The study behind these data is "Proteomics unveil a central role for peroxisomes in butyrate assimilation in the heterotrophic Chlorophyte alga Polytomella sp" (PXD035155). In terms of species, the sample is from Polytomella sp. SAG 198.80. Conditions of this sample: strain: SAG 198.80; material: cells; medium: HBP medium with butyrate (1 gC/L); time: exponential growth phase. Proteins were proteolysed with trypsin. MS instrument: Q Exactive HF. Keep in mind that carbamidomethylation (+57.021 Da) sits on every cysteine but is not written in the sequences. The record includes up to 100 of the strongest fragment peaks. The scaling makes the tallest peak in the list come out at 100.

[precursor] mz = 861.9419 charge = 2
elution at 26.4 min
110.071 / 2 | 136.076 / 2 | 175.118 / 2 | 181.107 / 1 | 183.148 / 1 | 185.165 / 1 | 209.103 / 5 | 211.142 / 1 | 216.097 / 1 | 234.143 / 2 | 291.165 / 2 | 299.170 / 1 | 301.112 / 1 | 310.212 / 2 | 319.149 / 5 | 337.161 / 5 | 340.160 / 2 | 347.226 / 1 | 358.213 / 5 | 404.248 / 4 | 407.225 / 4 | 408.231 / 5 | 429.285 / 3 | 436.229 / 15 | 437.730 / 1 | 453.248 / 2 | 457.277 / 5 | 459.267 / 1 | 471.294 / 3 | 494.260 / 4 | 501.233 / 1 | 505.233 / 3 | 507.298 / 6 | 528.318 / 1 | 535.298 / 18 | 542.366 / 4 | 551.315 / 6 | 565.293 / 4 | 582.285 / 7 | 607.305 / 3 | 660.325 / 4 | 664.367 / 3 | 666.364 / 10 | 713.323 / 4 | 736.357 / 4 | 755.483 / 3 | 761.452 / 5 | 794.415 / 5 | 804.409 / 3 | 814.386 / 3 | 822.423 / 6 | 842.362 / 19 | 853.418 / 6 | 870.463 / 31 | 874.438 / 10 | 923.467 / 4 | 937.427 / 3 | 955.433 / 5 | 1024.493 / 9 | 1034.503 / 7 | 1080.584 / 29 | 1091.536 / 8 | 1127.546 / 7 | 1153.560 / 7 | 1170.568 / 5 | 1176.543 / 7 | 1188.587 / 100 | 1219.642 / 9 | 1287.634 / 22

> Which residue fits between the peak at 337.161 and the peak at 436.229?
The spacing comes out at 99.068. That corresponds to valine (V), residue mass 99.068.

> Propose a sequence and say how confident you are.
HAQVVPGGGAIEMELSK
Certainty: 0.99

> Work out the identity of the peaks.
234.14 (y2 +SK); 347.23 (y3 +L); 607.31 (y5 +ME); 736.36 (y6 +E); 1034.50 (y10); 1091.54 (y11 +G); 1188.59 (y12 +P); 209.10 (b2 +HA); 337.16 (b3 +Q); 436.23 (b4 +V); 535.30 (b5 +V); 874.44 (b10); 437.73 (b10++); 1170.57 (y12-H2O); 319.15 (b3-H2O); 181.11 (a2); 408.23 (a4); 507.30 (a5); 853.42 (precursor-NH3++); 299.17 (int(AQV)); 340.16 (int(PGGGA)); 110.07 (immonium H)

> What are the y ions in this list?
y2, y3, y5, y6, y10, y11 and y12.

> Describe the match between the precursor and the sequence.
Calculated m/z: 861.9458; error: -4.5 ppm.

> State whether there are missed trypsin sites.
No, none.